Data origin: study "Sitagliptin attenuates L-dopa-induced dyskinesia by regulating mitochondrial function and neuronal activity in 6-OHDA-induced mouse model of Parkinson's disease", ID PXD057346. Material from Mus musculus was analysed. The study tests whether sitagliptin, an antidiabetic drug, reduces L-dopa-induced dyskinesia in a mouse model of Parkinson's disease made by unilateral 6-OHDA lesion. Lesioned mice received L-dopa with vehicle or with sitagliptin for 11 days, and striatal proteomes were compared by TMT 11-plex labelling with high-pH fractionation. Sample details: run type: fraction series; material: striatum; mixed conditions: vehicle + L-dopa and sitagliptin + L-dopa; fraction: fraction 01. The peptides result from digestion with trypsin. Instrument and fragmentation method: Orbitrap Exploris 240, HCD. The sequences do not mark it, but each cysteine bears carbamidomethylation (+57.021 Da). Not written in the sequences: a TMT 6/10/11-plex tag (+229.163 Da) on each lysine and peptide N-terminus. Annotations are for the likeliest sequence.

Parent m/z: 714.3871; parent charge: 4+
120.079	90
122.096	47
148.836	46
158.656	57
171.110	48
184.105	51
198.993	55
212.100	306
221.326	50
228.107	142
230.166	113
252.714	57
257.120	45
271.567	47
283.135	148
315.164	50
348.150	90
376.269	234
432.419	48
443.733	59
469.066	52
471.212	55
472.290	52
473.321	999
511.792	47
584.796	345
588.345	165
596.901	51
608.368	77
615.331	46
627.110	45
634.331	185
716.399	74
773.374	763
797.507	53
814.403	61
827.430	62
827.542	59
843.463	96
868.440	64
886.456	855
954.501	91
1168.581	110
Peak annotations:
  120.079 Imm-F
  171.110 internal AV
  184.105 internal PN-CO
  212.100 internal PN
  230.166 intact tag
  257.120 internal QQ
  283.135 internal PNA
  348.150 internal FEA
  376.269 y1
  471.212 internal VQQD
  472.290 b2
  473.321 y2
  588.345 y3
  608.368 internal PNAVLL
  716.399 y4
  773.374 b5
  827.430 y5-NH3
  868.440 b6-H2O
  886.456 b6
  1168.581 b9
Likeliest peptide: LEEGDLPNAVLLFEAAVQQDPK
Certainty: fairly confident
Modifications: only the fixed ones
Molecular formula: C123[13C]8H210N28[15N]2O40
Error: -11.8 ppm
Intensity explained: 71%
Measured neutral mass: 2853.519 Da
Stretches of unproven order: L1-E2, E3-D5, P7-A9, V10-Q18